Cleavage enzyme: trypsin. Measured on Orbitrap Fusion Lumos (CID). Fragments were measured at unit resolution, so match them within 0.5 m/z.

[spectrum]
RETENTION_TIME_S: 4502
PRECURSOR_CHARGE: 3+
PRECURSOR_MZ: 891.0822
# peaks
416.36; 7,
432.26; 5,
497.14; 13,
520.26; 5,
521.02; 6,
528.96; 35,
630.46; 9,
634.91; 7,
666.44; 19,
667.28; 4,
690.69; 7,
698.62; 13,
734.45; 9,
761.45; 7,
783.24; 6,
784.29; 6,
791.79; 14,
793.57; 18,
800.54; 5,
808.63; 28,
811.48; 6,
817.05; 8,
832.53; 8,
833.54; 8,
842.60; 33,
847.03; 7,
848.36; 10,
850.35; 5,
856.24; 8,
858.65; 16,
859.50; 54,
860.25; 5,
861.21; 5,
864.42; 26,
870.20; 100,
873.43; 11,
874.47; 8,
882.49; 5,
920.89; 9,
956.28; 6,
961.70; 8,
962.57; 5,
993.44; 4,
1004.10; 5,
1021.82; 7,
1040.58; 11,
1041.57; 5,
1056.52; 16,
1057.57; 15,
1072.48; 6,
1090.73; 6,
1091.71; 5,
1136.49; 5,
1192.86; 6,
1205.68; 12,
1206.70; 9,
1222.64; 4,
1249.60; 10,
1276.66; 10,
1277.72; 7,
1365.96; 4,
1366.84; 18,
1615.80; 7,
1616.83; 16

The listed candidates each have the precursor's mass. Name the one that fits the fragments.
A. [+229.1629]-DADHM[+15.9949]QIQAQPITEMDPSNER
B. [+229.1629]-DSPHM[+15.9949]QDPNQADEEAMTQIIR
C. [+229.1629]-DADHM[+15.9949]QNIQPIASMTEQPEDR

(B)
The b and y ions that match come to 7 for A, 22 for B and 8 for C.

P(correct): 99%
Marked peaks:
b7^2: 528.96
y14^2: 808.63
b4: 666.44
b7: 1056.52
b12^2: 791.79
b10^2: 698.62
y10: 1205.68
y11: 1276.66
y5: 630.46
b14^2 or y16-H2O^2: 920.89
y10 13C: 1206.70
y7: 832.53
y8: 961.70
y14: 1615.80
y6: 761.45
y11 13C: 1277.72
b13-H2O^2: 847.03
b19^2: 1192.86
y9: 1090.73
y9 13C: 1091.71
y8 13C: 962.57
b2: 432.26
b4 13C: 667.28